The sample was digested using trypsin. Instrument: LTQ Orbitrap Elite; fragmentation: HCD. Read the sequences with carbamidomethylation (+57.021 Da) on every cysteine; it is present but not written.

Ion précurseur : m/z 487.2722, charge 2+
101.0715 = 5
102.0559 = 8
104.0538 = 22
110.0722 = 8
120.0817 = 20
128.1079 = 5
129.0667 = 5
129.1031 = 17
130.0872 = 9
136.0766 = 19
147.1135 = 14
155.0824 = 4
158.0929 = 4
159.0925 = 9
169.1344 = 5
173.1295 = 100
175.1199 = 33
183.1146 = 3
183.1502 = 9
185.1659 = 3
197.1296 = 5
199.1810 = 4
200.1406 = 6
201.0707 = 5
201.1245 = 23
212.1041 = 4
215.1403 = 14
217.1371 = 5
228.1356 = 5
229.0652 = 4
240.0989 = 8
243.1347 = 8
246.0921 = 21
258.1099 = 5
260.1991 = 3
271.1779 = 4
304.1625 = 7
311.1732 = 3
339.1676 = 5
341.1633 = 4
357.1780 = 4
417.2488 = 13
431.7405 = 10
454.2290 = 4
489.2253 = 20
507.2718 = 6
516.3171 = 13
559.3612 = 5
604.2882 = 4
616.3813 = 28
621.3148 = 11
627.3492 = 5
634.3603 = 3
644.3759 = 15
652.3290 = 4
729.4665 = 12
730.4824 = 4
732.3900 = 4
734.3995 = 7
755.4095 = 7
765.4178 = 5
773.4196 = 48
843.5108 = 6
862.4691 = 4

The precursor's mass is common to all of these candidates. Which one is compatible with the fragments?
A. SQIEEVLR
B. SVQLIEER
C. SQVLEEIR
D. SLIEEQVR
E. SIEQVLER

Option: E; peptide: SIEQVLER. Matched b and y ions per candidate: 2 for A, 2 for B, 2 for C, 3 for D and 7 for E.

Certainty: 99%
Peaks accounted for: 101.0715: immonium Q, 102.0559: immonium E, 158.0929: y1-NH3, 173.1295: a2, 175.1199: y1, 183.1146: b2-H2O, 201.1245: b2, 304.1625: y2, 339.1676: internal EQV-H2O, 357.1780: internal EQV, 417.2488: y3, 516.3171: y4, 627.3492: y5-NH3, 644.3759: y5, 755.4095: y6-H2O, 773.4196: y6